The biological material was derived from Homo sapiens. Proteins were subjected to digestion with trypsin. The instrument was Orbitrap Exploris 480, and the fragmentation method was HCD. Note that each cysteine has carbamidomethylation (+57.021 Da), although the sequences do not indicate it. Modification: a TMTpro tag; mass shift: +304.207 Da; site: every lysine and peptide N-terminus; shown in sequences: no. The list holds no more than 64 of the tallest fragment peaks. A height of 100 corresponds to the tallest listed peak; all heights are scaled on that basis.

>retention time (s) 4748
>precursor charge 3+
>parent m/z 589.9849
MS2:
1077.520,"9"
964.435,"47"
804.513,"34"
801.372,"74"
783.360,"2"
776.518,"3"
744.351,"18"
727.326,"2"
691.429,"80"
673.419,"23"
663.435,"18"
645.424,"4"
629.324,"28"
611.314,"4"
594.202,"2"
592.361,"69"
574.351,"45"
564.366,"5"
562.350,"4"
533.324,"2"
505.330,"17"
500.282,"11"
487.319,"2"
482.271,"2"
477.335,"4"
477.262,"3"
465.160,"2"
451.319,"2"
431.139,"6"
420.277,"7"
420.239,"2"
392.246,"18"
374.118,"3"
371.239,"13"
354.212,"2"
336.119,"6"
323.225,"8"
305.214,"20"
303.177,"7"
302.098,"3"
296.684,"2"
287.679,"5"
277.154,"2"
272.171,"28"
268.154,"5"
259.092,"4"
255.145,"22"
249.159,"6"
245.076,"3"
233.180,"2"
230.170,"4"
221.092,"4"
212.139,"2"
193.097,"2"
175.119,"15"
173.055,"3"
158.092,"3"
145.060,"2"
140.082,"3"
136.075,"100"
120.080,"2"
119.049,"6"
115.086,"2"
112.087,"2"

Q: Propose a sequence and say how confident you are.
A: SISVLYGDEEVPR (very strong)

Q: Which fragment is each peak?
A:
112.087 → imm(R-NH3)
136.075 → imm(Y)
145.060 → int. GD-CO
158.092 → y1-NH3
173.055 → int. GD
175.119 → y1
193.097 → int. YG-CO
221.092 → int. YG
245.076 → int. DE
249.159 → int. LY-CO
255.145 → y2-NH3
259.092 → int. EE
272.171 → y2
277.154 → int. LY
302.098 → int. GDE
305.214 → cleaved tag
336.119 → int. YGD
354.212 → y3-NH3
371.239 → y3
374.118 → int. DEE
392.246 → b1
431.139 → int. GDEE
465.160 → int. YGDE
477.335 → a2
482.271 → y4-H2O
487.319 → b2-H2O
500.282 → y4
505.330 → b2
564.366 → a3
574.351 → b3-H2O
592.361 → b3
611.314 → y5-H2O
629.324 → y5
663.435 → a4
673.419 → b4-H2O
691.429 → b4
727.326 → y6-NH3
744.351 → y6
776.518 → a5
783.360 → y7-H2O
801.372 → y7
804.513 → b5
964.435 → y8
1077.520 → y9

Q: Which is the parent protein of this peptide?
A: Filamin-A (FLNA, P21333), residues 1520 to 1532.

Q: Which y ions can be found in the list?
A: y1, y2, y3, y4, y5, y6, y7, y8 and y9.

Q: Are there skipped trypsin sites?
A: There are none.